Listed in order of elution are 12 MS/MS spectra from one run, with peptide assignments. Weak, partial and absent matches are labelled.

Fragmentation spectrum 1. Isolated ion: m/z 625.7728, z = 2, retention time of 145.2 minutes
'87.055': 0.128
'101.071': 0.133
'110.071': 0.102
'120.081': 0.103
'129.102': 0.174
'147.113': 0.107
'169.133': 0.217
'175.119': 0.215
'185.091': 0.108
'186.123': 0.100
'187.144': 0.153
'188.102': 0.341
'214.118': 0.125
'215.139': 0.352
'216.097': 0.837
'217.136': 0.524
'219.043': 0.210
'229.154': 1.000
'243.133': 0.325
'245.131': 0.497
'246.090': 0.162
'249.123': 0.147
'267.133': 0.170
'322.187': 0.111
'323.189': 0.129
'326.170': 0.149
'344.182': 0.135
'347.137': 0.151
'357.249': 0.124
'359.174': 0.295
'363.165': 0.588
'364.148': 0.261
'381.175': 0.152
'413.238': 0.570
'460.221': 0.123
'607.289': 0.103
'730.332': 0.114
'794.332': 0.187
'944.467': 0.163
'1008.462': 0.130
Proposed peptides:
- C(+58.01)GVC(+58.01)NEATPIK (very likely, 90%)
Elemental formula: C50H83N13O20S2 | Calculated monoisotopic mass: 1249.5319 Da | Precursor mass error: -0.7 ppm | Matched intensity: 8% | Cleavages seen: 3 of 10
What each peak is: 87.06 [imm. N], 129.10 [y1-H2O], 147.11 [y1], 219.04 [b2], 357.25 [y3]

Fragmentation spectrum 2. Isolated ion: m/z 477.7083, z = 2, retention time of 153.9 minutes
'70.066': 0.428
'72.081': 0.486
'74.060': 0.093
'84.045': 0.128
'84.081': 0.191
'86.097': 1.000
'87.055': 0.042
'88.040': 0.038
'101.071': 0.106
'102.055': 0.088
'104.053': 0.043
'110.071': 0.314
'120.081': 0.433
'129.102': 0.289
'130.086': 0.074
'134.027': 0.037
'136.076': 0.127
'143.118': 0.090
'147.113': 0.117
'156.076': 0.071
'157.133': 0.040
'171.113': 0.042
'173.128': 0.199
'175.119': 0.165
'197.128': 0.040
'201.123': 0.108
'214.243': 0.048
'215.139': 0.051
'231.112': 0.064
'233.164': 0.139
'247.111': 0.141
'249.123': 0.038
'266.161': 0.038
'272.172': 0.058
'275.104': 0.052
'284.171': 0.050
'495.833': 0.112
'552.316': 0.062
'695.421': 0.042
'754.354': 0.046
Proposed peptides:
- LC(+58.01)LMC(+58.01)QK (likely, 80%)
What each peak is: 84.05 [imm. Q-NH3], 84.08 [imm. K-NH3], 86.10 [imm. L/I], 101.07 [imm. Q], 104.05 [imm. M], 129.10 [y1-H2O], 130.09 [y1-NH3], 147.11 [y1], 247.11 [a2], 275.10 [b2]

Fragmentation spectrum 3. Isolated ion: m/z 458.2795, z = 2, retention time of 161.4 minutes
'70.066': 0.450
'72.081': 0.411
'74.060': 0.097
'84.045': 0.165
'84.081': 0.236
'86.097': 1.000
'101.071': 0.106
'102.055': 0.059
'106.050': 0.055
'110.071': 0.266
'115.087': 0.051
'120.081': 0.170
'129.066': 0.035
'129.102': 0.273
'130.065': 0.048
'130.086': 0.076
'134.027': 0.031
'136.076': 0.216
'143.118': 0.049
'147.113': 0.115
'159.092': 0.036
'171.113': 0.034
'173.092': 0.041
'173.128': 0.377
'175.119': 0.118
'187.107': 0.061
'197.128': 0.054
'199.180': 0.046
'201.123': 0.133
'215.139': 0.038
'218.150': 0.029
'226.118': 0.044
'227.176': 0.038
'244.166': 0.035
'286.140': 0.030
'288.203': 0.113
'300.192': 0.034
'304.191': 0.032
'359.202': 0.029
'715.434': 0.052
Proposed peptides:
- TVVADVLAK (near certain, 99%)
Elemental formula: C41H74N10O13 | Calculated monoisotopic mass: 914.5437 Da | Precursor mass error: +0.8 ppm | Matched intensity: 56% | Cleavages seen: 4 of 8 | Taxon: Callithrix jacchus
What each peak is: 72.08 [imm. V], 74.06 [a1], 84.08 [imm. K-NH3], 86.10 [imm. L/I], 129.10 [y1-H2O], 130.09 [y1-NH3], 143.12 [int VA-CO], 147.11 [y1], 171.11 [int VA], 173.13 [a2], 201.12 [b2], 218.15 [y2], 286.14 [int VAD], 300.19 [b3], 715.43 [y7]

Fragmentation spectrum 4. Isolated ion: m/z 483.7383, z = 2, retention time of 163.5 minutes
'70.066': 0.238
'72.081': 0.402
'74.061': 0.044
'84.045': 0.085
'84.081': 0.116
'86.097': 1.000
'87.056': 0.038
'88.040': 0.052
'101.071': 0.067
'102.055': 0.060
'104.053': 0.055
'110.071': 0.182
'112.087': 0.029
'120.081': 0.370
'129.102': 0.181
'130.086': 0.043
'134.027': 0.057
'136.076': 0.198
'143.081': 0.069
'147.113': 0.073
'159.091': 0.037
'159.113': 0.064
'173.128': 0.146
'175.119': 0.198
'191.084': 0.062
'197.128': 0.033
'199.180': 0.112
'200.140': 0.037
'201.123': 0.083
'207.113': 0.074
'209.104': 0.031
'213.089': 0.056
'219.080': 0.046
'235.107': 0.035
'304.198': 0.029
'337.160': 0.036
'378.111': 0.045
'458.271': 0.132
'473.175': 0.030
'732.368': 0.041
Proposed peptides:
- FSC(+58.01)LPVSR (very likely, 90%)
Elemental formula: C42H67N11O13S | Calculated monoisotopic mass: 965.4641 Da | Precursor mass error: -2.1 ppm | Matched intensity: 55% | Cleavages seen: 3 of 7
What each peak is: 70.07 [imm. P], 72.08 [imm. V], 86.10 [imm. L/I], 112.09 [imm. R-NH3], 120.08 [imm. F], 175.12 [y1], 197.13 [int PV], 207.11 [a2], 235.11 [b2], 378.11 [b3-H2O], 458.27 [y4], 732.37 [y6]

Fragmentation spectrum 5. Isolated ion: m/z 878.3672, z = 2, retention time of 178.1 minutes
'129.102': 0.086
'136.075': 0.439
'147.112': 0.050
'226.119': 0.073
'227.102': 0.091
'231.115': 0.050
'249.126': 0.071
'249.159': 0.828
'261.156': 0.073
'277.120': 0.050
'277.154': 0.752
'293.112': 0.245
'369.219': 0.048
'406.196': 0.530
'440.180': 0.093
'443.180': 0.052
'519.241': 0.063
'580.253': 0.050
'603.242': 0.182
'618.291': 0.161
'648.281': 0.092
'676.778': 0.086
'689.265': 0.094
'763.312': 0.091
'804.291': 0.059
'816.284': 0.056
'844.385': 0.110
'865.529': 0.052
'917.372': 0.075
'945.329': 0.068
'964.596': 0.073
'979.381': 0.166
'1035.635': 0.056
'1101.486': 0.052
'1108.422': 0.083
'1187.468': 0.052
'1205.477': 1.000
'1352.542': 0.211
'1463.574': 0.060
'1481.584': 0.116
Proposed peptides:
- YAQDDFVLDHSEC(+58.01)R (toss-up, 60%)
What each peak is: 136.08 [imm. Y], 689.27 [y5], 804.29 [y6], 917.37 [y7]

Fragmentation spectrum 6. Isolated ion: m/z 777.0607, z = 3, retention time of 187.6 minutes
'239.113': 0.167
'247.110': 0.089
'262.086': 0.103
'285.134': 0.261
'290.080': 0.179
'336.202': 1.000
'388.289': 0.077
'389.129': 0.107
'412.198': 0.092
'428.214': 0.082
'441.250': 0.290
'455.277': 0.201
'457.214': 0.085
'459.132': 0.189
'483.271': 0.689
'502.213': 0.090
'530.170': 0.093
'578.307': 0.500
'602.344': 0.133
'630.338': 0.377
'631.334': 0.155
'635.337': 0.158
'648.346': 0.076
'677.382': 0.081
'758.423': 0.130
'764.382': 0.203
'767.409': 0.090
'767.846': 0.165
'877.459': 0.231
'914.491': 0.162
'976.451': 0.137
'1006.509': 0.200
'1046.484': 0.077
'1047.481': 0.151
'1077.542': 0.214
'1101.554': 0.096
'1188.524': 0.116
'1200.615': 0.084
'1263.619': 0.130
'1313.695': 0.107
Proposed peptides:
- GRQDPTSYAPDVKPNDLQLSK (toss-up, 60%)
What each peak is: 457.21 [b4], 914.49 [y8], 976.45 [b9], 1188.52 [b11]
Likely co-fragmented peptide: QC(+58.01)WAELESTTQAK, charge 2, m/z 776.85; its peaks: 290.08 [b2], 635.34 [y6], 764.38 [y7], 877.46 [y8], 1006.51 [y9], 1077.54 [y10], 1263.62 [y11]

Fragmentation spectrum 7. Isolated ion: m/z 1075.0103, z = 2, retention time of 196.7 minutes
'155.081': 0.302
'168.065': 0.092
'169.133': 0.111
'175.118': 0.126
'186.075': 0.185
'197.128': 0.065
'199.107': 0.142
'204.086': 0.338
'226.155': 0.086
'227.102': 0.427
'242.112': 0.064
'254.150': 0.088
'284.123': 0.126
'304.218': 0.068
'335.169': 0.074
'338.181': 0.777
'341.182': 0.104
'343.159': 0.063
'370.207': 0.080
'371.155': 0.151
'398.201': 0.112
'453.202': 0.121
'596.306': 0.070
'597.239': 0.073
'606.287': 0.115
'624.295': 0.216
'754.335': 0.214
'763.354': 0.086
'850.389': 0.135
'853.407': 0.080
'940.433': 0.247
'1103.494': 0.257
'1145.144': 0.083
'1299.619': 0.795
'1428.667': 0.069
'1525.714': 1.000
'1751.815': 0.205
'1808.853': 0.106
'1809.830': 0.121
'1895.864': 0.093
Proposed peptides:
- GPVSGPEPEPVYSVEATDYR (near certain, 99%)
Elemental formula: C95H141N23O34 | Calculated monoisotopic mass: 2148.0011 Da | Precursor mass error: +2.3 ppm | Matched intensity: 86% | Cleavages seen: 14 of 19 | Taxon: Callithrix jacchus
What each peak is: 155.08 [b2], 169.13 [int PV-CO], 175.12 [y1], 197.13 [int PV], 199.11 [int PE-CO], 226.16 [a3], 227.10 [int PE], 242.11 [int SGP], 254.15 [b3], 284.12 [int GPE], 338.18 [y2], 341.18 [b4], 370.21 [a5], 371.16 [int SGPE], 398.20 [b5], 453.20 [y3], 596.31 [a7], 606.29 [b7-H2O], 624.30 [b7], 754.34 [y6], 763.35 [y13++], 850.39 [b9], 853.41 [y7], 940.43 [y8], 1103.49 [y9], 1299.62 [y11], 1428.67 [y12], 1525.71 [y13], 1751.82 [y15], 1808.85 [y16], 1895.86 [y17]

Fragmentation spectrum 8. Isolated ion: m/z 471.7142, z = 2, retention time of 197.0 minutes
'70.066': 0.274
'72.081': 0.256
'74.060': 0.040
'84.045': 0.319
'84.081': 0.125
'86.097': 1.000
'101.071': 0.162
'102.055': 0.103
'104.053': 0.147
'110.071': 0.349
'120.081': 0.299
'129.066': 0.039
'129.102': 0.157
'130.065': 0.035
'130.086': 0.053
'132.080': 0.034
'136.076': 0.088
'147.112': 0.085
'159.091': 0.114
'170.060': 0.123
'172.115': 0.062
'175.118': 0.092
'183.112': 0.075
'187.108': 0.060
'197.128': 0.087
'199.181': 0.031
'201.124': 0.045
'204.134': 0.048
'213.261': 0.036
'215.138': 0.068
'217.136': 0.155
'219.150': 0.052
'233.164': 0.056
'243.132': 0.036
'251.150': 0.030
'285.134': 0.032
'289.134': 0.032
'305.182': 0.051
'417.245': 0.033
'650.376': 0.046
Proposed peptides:
- WFVC(+58.01)MAK (toss-up, 60%)
What each peak is: 72.08 [imm. V], 84.08 [imm. K-NH3], 104.05 [imm. M], 120.08 [imm. F], 129.10 [y1-H2O], 130.09 [y1-NH3], 147.11 [y1], 159.09 [imm. W], 201.12 [y2-NH3]

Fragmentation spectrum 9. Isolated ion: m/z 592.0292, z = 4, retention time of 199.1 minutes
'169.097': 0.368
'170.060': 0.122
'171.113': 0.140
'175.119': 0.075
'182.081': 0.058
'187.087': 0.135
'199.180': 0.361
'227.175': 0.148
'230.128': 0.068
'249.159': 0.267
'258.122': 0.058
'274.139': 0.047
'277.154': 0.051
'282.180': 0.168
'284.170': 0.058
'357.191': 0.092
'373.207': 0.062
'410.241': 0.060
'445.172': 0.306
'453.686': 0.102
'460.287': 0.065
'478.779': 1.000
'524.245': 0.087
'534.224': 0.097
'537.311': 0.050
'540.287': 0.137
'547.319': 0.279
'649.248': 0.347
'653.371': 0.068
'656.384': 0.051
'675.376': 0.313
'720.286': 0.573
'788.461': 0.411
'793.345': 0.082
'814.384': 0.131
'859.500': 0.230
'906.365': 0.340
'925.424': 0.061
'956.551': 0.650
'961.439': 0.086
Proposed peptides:
- YLSDLHAPGDPAWQC(+58.01)IGAQHK (very likely, 90%)
Elemental formula: C105H153N29O32S | Calculated monoisotopic mass: 2364.0957 Da | Precursor mass error: -3.4 ppm | Matched intensity: 10% | Cleavages seen: 5 of 20
What each peak is: 249.16 [a2], 277.15 [b2], 284.17 [y2], 540.29 [y5], 653.37 [y6], 814.38 [y7], 925.42 [y8-NH3]
Likely co-fragmented peptide: LLPALQSAITR, charge 2, m/z 591.87; its peaks: 175.12 [y1], 227.18 [b2], 460.29 [y4], 547.32 [y5], 675.38 [y6], 788.46 [y7], 859.50 [y8], 956.55 [y9]

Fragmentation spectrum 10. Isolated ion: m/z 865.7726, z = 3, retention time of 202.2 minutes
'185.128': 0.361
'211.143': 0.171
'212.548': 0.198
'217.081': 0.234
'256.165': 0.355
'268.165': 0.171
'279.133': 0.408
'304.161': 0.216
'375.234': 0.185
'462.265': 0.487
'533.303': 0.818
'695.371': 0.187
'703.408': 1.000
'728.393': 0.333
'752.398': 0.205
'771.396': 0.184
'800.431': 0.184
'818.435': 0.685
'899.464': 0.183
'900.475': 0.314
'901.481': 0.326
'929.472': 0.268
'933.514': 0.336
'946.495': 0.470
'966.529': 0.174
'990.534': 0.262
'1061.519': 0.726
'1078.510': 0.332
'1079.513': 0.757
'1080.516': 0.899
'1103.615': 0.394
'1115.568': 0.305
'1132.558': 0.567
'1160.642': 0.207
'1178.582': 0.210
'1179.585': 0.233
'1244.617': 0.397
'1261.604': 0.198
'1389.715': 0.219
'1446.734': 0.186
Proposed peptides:
- LAALQGHLEGLGSSEADQDGLASTVR (near certain, 99%)
Elemental formula: C108H179N33O41 | Calculated monoisotopic mass: 2594.2936 Da | Precursor mass error: +0.9 ppm | Matched intensity: 54% | Cleavages seen: 15 of 25 | Taxon: Callithrix jacchus
What each peak is: 185.13 [b2], 217.08 [int SE], 256.17 [b3], 375.23 [y3], 462.27 [y4], 533.30 [y5], 703.41 [y7], 800.43 [y8-H2O], 818.44 [y8], 929.47 [y9-NH3], 933.51 [b9], 946.50 [y9], 990.53 [b10], 1061.52 [y10], 1103.62 [b11], 1132.56 [y11], 1160.64 [b12], 1261.60 [y12]

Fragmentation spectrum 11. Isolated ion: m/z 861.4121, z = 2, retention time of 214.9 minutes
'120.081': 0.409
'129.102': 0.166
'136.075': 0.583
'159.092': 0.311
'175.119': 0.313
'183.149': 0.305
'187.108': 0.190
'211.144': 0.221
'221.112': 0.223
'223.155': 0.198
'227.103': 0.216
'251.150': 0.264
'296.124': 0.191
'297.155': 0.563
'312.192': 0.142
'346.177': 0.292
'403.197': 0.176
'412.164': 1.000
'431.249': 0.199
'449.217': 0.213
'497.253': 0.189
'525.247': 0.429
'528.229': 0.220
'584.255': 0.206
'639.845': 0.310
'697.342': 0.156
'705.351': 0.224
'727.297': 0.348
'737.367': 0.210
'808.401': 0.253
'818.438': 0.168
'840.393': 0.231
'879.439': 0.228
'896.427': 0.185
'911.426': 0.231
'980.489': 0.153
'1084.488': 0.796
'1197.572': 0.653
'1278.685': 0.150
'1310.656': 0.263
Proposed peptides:
- LC(+58.01)HLLGMNVMEFTR (very likely, 90%)
Elemental formula: C74H120N20O21S3 | Calculated monoisotopic mass: 1720.8099 Da | Precursor mass error: -0.1 ppm | Matched intensity: 36% | Cleavages seen: 5 of 13
What each peak is: 120.08 [imm. F], 175.12 [y1], 412.16 [b3], 497.25 [a4], 525.25 [b4], 896.43 [y7], 1084.49 [y9], 1197.57 [y10], 1310.66 [y11]

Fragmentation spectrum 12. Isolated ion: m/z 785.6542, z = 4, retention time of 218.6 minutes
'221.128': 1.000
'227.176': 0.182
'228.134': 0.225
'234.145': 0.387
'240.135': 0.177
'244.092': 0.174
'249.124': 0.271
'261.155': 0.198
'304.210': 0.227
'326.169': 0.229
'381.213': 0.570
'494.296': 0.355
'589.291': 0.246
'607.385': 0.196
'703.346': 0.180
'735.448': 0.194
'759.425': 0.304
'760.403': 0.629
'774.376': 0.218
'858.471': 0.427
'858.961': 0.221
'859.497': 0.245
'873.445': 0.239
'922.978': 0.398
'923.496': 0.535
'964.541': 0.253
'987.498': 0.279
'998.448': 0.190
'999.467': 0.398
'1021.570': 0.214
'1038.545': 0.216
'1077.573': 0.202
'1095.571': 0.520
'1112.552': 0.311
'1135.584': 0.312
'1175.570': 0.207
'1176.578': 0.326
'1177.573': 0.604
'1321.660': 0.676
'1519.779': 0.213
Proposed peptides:
- VVEKDNDVLLHWAPVEEAGDSTQIIFSK (very likely, 90%)
Elemental formula: C141H219N35O46 | Calculated monoisotopic mass: 3138.5873 Da | Precursor mass error: +0.1 ppm | Matched intensity: 45% | Cleavages seen: 11 of 27 | Taxon: Callithrix jacchus
What each peak is: 227.18 [int LL], 234.15 [y2], 244.09 [int AGD], 326.17 [int PVE], 381.21 [y3], 494.30 [y4], 607.39 [y5], 735.45 [y6], 760.40 [b13++], 858.47 [b15++], 922.98 [b16++], 987.50 [b17++], 999.47 [y18-NH3++], 1038.55 [y9], 1077.57 [y10-H2O], 1095.57 [y10], 1112.55 [y20-NH3++], 1519.78 [b13]

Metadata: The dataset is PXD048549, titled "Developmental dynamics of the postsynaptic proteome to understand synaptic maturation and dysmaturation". The study's record names Callithrix jacchus and Mus musculus. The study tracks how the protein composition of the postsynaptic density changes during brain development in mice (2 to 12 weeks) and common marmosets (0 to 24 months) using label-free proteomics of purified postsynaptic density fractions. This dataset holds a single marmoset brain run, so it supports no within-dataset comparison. Sample conditions: health: normal; time: adult; extract: postsynaptic density fraction. Protease: trypsin. Run on Q Exactive HF-X, fragmented with HCD.